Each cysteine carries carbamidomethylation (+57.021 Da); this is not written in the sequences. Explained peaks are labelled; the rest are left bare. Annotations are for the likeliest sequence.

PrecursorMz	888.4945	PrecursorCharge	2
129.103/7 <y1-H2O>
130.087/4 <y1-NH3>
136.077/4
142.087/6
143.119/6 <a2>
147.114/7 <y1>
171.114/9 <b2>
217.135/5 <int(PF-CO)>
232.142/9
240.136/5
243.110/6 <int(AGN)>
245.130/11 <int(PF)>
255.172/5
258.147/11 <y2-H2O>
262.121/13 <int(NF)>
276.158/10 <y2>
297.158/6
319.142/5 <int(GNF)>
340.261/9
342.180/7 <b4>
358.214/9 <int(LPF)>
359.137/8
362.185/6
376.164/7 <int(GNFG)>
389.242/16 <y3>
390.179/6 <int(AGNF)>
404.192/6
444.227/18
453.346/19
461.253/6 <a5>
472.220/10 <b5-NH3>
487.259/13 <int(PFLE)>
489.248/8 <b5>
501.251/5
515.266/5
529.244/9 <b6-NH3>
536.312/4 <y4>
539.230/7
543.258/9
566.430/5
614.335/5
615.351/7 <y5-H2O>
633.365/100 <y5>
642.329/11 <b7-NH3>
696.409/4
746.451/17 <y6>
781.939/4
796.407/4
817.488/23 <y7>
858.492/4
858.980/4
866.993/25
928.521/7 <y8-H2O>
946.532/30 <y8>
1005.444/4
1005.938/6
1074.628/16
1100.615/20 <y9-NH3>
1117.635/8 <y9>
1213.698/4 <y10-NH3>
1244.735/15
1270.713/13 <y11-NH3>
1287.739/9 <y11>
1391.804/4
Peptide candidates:
1. VAGNFGLK(carb)EALPFLEK, probability 0.90
Mods: carbamylation on K8 | Error: +7.1 ppm | Share of listed intensity explained: 66% | Measured neutral mass: 1774.974 Da | Residues whose order the peaks leave open: V1-A2, G3-N4, G6-L7

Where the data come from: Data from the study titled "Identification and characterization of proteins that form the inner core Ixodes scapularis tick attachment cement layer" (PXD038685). The study's record names Ixodes scapularis and Oryctolagus cuniculus. The study identifies proteins forming the inner core layer of Ixodes scapularis attachment cement, aiming to find targets whose disruption would prevent tick feeding. Cement was isolated by laser-capture microdissection from cryosections of rabbit skin biopsies at sites where adult female ticks had been attached for 6 h or 24 h, and proteins were identified by LC-MS/MS, with unfed tick mouthparts used for comparison. The sample was digested using trypsin. Instrument used: Q Exactive HF.